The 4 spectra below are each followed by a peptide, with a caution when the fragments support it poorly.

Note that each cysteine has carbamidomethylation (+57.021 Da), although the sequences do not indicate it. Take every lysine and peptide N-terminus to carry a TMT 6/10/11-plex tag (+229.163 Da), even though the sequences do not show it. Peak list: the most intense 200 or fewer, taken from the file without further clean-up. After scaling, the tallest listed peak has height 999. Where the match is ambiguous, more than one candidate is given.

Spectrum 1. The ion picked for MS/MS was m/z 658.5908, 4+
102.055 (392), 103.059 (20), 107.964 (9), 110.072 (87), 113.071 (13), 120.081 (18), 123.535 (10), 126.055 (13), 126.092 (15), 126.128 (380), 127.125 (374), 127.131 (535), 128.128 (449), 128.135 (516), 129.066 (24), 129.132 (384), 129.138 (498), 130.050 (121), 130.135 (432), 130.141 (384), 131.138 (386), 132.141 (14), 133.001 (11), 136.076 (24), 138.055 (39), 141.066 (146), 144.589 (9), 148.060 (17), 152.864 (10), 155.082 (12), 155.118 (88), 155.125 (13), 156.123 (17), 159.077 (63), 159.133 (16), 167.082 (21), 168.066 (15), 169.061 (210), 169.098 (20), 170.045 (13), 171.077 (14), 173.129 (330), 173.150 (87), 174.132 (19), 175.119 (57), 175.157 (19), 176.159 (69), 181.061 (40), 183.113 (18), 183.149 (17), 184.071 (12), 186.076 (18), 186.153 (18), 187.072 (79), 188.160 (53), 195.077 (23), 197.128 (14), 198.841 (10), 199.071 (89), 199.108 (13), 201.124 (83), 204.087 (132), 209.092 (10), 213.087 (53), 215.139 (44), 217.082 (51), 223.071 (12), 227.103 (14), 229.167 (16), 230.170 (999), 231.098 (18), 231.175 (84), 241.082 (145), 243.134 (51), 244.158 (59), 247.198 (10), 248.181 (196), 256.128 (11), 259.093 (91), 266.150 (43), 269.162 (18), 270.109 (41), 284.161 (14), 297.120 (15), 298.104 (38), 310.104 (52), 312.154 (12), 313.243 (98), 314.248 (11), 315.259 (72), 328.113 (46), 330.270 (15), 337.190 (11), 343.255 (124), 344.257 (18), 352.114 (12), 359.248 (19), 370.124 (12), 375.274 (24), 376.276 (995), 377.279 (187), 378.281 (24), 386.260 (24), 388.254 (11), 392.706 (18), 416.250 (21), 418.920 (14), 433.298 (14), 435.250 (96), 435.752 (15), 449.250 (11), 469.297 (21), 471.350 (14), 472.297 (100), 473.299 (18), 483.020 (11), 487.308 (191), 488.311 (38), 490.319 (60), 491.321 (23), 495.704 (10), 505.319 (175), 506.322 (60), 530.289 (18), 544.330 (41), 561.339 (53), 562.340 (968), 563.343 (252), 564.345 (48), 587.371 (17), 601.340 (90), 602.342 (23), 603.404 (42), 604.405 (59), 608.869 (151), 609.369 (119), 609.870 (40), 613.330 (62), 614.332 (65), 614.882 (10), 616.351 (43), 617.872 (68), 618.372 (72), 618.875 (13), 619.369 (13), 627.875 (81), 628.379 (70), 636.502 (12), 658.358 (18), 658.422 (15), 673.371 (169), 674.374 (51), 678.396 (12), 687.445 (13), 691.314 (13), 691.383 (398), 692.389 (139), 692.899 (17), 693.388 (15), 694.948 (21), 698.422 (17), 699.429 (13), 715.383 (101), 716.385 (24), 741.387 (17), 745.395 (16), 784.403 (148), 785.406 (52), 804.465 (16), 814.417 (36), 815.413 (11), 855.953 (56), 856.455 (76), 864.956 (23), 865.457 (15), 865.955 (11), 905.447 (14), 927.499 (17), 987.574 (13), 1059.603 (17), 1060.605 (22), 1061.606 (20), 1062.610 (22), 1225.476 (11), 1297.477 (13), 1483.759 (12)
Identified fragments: 102.06: E immonium | 103.06: E immonium 13C | 126.13: tag reporter | 127.13: tag reporter | 127.13: tag reporter | 128.13: tag reporter | 128.14: tag reporter | 129.13: tag reporter | 129.14: tag reporter | 130.14: tag reporter | 130.14: tag reporter | 131.14: tag reporter | 132.14: tag reporter 13C | 159.08: int EG-CO | 169.06: int EG-H2O | 173.13: int SI-CO | 174.13: int SI-CO 13C | 183.11: int SI-H2O | 187.07: int EG | 199.07: int ES-H2O | 201.12: int SI | 215.14: int IE-CO | 217.08: int ES | 230.17: intact tag | 231.10: int EE-CO | 231.18: intact tag 13C | 241.08: int EE-H2O | 243.13: int IE | 244.16: y2-H2O²⁺ | 259.09: int EE | 315.26: a1 | 337.19: y4-H2O²⁺ | 343.26: b1 | 344.26: b1 13C | 359.25: y1-NH3 | 376.28: y1 | 377.28: y1 13C | 378.28: y1 13C2 | 471.35: int LK | 472.30: b2 | 473.30: b2 13C | 487.31: y2-H2O | 488.31: y2-H2O 13C | 505.32: y2 | 506.32: y2 13C | 544.33: y3-H2O | 562.34: y3 | 563.34: y3 13C | 564.35: y3 13C2 | 601.34: b3 | 602.34: b3 13C | 616.35: int KEE | 627.88: b7-H3PO4²⁺ | 628.38: b7-H3PO4²⁺ 13C | 673.37: y4-H2O | 674.37: y4-H2O 13C | 691.38: y4 | 692.39: y4 13C | 693.39: y4 13C2 | 715.38: b4 | 716.39: b4 13C | 741.39: b8²⁺ | 745.40: int KEEE | 784.40: b5-H3PO4 | 785.41: b5-H3PO4 13C | 804.47: y5 | 864.96: b11-H3PO4²⁺ | 865.46: b11-H3PO4²⁺ 13C | 865.96: b11-H3PO4²⁺ 13C2
Shortlist:
* IEENS[Phospho]LKEEESIEGEK as its M+1 isotope (98%)
Calculated monoisotopic mass: 2629.3344 Da
Explained intensity: 76%
Protein: Chromodomain-helicase-DNA-binding protein 4 (CHD4, Q14839)

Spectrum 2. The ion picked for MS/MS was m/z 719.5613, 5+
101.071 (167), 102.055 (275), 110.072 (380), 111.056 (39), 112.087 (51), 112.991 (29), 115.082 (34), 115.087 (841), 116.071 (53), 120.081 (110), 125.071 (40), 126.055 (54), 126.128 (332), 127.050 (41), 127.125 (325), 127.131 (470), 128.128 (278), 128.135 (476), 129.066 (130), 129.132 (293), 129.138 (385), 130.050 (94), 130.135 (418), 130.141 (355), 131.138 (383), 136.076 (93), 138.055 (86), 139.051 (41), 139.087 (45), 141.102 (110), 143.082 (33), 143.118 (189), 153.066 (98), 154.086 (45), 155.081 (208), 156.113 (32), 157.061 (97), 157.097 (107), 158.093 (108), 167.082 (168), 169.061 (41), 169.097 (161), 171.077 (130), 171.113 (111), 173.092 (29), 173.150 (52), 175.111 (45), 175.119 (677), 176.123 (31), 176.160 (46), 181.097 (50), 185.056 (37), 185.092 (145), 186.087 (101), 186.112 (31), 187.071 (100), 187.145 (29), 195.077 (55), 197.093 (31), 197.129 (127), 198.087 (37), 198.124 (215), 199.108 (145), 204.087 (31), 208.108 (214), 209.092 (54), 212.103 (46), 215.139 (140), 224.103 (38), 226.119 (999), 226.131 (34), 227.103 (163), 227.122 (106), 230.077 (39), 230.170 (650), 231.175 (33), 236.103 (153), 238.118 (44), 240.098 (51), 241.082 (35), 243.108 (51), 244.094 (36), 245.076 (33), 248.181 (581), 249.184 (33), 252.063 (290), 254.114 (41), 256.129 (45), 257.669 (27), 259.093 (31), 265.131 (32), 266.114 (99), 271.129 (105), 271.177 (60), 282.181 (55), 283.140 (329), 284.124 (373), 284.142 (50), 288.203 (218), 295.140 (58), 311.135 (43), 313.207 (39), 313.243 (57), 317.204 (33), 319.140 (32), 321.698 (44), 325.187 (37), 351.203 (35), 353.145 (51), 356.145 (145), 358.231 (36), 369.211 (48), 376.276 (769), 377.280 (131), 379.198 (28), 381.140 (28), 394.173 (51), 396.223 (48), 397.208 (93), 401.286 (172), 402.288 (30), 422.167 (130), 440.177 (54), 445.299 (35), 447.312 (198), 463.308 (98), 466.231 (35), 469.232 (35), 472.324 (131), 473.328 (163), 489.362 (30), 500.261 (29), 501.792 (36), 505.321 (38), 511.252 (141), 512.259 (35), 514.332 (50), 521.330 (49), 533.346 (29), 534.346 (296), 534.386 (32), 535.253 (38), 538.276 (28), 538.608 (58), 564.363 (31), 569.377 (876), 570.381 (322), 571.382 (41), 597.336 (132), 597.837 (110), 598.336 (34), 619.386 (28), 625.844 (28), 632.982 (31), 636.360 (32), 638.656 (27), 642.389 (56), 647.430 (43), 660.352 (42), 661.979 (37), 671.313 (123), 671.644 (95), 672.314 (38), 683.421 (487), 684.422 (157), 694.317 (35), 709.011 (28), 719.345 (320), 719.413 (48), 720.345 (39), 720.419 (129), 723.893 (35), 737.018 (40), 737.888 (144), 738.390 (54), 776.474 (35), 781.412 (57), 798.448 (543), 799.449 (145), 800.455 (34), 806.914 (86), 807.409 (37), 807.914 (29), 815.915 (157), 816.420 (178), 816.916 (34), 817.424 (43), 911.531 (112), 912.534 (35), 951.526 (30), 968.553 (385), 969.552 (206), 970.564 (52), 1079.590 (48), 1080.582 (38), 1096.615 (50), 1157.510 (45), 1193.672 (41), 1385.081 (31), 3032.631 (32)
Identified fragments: -
Shortlist: unidentified

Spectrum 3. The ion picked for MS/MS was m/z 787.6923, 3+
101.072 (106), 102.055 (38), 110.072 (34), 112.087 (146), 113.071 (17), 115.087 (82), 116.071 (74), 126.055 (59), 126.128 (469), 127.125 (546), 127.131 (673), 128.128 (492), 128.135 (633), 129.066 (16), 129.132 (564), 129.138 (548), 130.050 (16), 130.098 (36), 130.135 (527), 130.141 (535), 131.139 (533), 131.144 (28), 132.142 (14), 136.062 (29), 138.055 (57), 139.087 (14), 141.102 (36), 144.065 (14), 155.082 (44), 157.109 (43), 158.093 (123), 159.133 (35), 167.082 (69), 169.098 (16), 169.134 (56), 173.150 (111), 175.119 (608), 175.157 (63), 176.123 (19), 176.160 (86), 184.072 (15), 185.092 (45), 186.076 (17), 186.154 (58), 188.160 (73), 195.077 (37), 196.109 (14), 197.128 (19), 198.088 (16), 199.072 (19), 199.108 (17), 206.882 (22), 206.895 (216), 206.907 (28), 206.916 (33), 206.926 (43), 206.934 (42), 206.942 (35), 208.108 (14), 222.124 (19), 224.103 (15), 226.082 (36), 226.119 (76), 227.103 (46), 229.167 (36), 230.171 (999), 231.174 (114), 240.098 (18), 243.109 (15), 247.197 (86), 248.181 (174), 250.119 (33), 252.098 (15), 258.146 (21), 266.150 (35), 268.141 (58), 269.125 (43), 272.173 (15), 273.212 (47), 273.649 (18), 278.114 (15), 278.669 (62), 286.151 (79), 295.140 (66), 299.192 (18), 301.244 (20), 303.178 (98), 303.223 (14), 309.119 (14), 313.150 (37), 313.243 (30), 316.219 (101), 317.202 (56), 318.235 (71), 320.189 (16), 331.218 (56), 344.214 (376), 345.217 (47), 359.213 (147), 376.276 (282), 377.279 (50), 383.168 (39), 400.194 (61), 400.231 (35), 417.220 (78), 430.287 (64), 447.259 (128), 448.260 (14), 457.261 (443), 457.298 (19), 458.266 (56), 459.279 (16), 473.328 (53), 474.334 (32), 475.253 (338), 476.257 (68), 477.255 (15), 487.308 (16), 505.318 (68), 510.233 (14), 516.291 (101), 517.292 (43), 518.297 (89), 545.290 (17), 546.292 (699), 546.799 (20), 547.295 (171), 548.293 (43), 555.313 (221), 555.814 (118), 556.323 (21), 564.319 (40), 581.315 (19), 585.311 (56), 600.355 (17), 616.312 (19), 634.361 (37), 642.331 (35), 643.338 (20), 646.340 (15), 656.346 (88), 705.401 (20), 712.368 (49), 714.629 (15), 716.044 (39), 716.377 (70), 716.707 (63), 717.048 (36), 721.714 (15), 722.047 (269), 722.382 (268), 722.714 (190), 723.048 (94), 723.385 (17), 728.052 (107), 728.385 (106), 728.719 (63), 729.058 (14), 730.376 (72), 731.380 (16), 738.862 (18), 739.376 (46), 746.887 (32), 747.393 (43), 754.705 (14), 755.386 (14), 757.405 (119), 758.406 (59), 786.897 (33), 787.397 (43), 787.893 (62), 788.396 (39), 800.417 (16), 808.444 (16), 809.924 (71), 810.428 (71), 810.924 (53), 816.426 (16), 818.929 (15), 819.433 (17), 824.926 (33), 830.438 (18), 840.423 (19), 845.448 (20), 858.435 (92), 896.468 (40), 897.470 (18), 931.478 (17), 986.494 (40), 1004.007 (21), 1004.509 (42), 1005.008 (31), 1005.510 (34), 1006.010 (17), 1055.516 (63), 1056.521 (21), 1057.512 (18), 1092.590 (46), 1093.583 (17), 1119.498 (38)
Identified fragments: -
Shortlist: none found

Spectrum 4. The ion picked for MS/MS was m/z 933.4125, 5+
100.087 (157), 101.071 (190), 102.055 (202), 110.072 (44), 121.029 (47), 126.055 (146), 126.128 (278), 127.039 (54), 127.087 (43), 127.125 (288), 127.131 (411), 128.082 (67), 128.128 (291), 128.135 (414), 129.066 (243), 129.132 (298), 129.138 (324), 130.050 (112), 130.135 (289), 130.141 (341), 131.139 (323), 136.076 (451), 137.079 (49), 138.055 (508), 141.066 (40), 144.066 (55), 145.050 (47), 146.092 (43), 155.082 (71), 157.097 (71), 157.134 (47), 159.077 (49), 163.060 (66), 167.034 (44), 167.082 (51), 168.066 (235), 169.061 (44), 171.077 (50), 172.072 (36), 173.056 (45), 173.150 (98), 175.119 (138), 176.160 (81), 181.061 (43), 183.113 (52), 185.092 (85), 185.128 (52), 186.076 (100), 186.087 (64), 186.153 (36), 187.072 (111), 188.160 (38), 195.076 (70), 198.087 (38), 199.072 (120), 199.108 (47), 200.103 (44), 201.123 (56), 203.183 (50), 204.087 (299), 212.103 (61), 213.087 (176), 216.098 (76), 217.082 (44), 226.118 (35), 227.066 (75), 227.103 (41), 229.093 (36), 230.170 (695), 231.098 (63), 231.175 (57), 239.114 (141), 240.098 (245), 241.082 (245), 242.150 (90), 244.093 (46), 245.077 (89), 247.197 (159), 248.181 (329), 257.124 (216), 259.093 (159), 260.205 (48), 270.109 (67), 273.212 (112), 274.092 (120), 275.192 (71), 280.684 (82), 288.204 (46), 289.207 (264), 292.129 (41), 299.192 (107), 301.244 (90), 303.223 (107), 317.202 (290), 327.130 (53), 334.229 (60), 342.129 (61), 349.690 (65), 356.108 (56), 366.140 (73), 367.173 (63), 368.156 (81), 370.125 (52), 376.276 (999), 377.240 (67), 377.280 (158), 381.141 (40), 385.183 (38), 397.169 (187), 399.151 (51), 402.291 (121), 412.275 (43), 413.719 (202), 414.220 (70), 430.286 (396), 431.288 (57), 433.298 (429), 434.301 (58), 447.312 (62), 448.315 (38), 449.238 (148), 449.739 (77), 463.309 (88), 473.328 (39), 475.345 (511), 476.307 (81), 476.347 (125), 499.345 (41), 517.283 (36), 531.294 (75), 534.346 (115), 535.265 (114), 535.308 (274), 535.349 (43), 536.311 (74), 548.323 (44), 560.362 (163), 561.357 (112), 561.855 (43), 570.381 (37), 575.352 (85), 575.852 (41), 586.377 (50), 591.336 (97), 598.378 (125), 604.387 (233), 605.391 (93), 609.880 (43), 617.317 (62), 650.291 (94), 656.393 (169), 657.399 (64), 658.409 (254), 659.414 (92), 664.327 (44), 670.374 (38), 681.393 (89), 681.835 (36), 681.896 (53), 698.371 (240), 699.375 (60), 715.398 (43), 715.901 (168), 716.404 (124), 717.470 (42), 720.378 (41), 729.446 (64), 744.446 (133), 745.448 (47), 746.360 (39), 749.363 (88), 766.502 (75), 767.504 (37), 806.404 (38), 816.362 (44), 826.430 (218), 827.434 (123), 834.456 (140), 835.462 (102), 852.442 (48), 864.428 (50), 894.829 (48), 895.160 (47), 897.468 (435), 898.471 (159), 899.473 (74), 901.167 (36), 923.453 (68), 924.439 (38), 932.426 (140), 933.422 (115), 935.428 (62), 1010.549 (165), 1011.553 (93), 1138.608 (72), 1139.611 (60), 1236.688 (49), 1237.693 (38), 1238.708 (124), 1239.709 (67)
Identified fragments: -
Shortlist: not identified

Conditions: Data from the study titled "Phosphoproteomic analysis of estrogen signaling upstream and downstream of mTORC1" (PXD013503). The sample analysed here came from Homo sapiens. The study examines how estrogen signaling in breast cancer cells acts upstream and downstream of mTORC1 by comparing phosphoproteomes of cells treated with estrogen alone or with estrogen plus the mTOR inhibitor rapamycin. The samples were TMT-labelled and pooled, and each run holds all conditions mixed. Instrument of acquisition: Q Exactive.